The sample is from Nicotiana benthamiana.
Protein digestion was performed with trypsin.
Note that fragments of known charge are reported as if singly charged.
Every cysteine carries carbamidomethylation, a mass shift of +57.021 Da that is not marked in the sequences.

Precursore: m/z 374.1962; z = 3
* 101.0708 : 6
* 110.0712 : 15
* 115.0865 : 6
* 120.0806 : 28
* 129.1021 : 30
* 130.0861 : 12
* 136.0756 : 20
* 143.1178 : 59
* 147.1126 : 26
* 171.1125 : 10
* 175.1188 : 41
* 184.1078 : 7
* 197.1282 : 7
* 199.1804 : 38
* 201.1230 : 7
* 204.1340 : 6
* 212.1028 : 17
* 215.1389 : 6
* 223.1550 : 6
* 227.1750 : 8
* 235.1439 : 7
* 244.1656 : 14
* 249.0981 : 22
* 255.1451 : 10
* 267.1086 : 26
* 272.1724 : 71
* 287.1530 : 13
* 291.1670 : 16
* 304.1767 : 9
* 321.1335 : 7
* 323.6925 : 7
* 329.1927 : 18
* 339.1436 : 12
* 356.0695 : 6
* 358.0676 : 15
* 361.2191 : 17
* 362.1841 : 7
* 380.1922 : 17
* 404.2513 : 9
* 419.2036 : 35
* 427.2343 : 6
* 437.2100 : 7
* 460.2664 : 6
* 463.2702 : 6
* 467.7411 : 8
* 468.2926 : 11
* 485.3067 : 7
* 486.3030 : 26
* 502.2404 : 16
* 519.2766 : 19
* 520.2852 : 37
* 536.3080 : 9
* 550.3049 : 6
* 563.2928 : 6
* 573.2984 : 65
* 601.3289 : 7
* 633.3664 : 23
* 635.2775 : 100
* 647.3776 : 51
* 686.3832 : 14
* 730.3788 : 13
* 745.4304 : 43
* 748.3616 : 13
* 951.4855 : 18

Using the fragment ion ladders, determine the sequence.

Given a precursor m/z of 374.1962 and a charge of 3+, the neutral mass equals 1119.567 Da.

y ions in order from the C-terminus, measured from water plus a proton (19.018):
y1 175.1188: +156.1010 = R
y2 272.1724: +97.0536 = P
y4 486.3030: +214.1306 = a gap, perhaps L/I + T
y5 601.3289: +115.0259 = D
Step from the final y ion to the whole peptide (MH+): 519.25 = residues left unassigned

b series, reading in from the N-terminus, initial value a proton (1.007):
b2 304.1767: +303.1694 = a gap, perhaps F + R
b3 419.2036: +115.0269 = D
b5 635.2775: +216.0739 = a gap, perhaps D + T, or E + S
b6 748.3616: +113.0841 = L/I
Between the last b ion and the whole peptide (MH+ - H2O): 354.20 = residues left unassigned

Between the cleavages of b 419.2036 and y 601.3289, by the precursor mass: 101.05 = T
Between the cleavages of b 748.3616 and y 272.1724, by the precursor mass: 101.05 = T

Partial sequence: [303.1694]DTDLTPR. L stands for leucine or isoleucine, which have the same mass.

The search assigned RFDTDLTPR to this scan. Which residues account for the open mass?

RF weighs 303.170, for the gap of 303.1694.
The whole peptide comes to 1119.567 Da, against 1119.567 measured.

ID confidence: firm
Annotated peaks:
175.1188	y1+
272.1724	y2+
486.3030	y4+
601.3289	y5+
304.1767	b2+
419.2036	b3+
635.2775	b5+
748.3616	b6+
255.1451	y2-NH3+
468.2926	y4-H2O+
235.1439	y4-NH3++
287.1530	b2-NH3+
502.2404	b4-H2O+
120.0806	immonium F